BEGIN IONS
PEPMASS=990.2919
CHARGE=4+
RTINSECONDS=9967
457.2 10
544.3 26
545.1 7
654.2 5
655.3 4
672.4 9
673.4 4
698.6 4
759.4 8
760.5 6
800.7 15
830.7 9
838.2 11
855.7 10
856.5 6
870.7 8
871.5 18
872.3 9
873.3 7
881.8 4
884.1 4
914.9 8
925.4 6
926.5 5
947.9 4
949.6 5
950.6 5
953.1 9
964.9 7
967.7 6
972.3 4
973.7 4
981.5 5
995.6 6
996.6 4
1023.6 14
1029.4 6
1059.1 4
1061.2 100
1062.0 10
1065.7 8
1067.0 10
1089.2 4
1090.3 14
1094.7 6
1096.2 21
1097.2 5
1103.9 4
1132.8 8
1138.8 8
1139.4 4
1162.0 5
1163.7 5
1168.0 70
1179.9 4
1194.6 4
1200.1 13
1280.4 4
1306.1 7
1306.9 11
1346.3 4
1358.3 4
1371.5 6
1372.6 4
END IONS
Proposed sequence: (+229.16)-AITIAGVPQSVTECVK(+229.16)QICLVMLETLSQSPQGR (very likely)
Error: -3.1 ppm | Share of listed intensity explained: 17% | Protein match: Poly(rC)-binding protein 1 (PCBP1, Q15365) | Species: Homo sapiens
Identified fragments:
457.2	y4
544.3	y5
545.1	y5 M+1
672.4	y6
673.4	y6 M+1
759.4	y7
800.7	b14^2
855.7	b7
856.5	b7 M+1
1306.9	b21^2

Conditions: The sample was prepared from Homo sapiens. Conditions of this sample: strain: SH-SY5Y; material: cell lysate; extract: streptavidin enrichment of probe-labelled proteins. Digest: trypsin. MS2 spectra: CID, acquired on Orbitrap Fusion Lumos. Low-resolution MS/MS; allow 0.5 m/z on fragment masses.